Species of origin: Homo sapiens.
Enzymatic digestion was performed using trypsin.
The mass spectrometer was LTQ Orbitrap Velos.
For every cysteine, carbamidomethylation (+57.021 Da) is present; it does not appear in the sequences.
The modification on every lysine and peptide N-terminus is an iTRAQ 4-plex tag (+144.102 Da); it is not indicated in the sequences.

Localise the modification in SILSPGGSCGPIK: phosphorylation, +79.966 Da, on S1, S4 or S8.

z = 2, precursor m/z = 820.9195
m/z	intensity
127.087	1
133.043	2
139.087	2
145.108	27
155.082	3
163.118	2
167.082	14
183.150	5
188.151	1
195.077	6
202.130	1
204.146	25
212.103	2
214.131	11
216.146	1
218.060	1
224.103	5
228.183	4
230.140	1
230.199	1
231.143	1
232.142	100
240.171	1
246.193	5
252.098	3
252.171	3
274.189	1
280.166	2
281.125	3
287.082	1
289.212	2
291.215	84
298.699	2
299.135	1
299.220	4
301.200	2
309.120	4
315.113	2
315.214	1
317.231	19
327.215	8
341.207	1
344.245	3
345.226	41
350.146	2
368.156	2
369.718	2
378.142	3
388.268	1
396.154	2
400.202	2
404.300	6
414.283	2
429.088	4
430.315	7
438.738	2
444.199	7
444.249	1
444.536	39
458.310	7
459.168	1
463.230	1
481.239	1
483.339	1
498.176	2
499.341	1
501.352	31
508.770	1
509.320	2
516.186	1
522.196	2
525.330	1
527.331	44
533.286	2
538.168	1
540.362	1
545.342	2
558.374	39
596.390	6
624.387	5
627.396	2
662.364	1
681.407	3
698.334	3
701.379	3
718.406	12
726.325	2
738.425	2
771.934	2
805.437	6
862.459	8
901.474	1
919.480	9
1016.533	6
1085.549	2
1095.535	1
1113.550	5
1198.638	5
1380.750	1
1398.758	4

The modification is assigned to S4: SILS[Phospho]PGGSCGPIK. When tested against b1 at 232.142, b2 at 345.226 and b3 at 458.310, the placement at S4 holds and the placement at S1 does not. On the basis of y6 at 805.437, y7 at 862.459 and y8 at 919.480, the site that fits is S4, not S8.

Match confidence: 99%
Fragment ions: 127.09 (PG-CO internal), 133.04 (immonium C(cam)), 145.11 (whole tag), 155.08 (PG internal), 204.15 (a1), 212.10 (PGG internal), 218.06 (CG internal), 232.14 (b1), 274.19 (y1-NH3), 291.22 (y1), 299.14 (PGGS internal), 315.11 (CGP internal), 317.23 (a2), 327.22 (b2-H2O), 345.23 (b2), 378.14 (LS[Phospho]P internal), 404.30 (y2), 430.32 (a3), 458.31 (b3), 459.17 (PGGSC internal), 483.34 (y3-H2O), 501.35 (y3), 508.77 (y9^2), 516.19 (PGGSCG internal), 527.33 (b4-H3PO4), 540.36 (y4-H2O), 558.37 (y4), 624.39 (b5-H3PO4), 681.41 (b6-H3PO4), 701.38 (y5-NH3), 718.41 (y5), 738.43 (b7-H3PO4), 771.93 (prec-H3PO4^2), 805.44 (y6), 862.46 (y7), 901.47 (y8-H2O), 919.48 (y8), 1016.53 (y9), 1085.55 (y10-H3PO4), 1198.64 (y11-H3PO4)